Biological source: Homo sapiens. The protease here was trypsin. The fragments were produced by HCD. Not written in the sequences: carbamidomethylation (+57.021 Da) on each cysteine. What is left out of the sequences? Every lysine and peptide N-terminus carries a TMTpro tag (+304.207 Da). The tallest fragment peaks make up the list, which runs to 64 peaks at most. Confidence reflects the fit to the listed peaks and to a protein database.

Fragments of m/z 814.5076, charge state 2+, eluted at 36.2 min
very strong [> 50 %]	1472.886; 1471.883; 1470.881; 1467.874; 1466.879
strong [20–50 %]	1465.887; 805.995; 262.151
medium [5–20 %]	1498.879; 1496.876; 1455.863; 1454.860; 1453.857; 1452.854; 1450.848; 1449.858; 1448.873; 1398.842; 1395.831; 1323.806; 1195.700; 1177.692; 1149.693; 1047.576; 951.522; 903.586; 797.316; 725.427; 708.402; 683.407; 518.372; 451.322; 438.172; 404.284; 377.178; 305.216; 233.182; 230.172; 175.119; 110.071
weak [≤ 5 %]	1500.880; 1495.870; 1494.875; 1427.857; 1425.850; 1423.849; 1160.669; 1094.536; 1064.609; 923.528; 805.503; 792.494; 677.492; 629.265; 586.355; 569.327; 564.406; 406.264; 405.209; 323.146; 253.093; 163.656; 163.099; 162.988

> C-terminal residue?
Lysine, K.

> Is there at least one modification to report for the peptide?
No, none.

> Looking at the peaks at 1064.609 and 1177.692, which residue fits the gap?
Delta = 113.083; match: leucine or isoleucine (L/I) (residue mass 113.084).

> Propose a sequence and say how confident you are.
TYRPELIK - very strong

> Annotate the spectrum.
305.216: tag ion
406.264: b1+
451.322: y1+
564.406: y2+
569.327: b2+
677.492: y3+
708.402: b3-NH3+
725.427: b3+
805.503: prec-H2O++
805.995: prec-NH3++
903.586: y5+
923.528: a5+
951.522: b5+
1047.576: b6-NH3+
1064.609: b6+
1149.693: a7+
1160.669: b7-NH3+
1177.692: b7+

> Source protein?
D-aminoacyl-tRNA deacylase 1 (DTD1, Q8TEA8), residues 116 to 123.

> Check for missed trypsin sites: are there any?
Zero missed sites.

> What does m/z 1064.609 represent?
What appears at m/z 1064.609 is b6+, namely the first 6 residues (TYRPEL), charge 1+.

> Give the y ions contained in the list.
y1, y2, y3 and y5.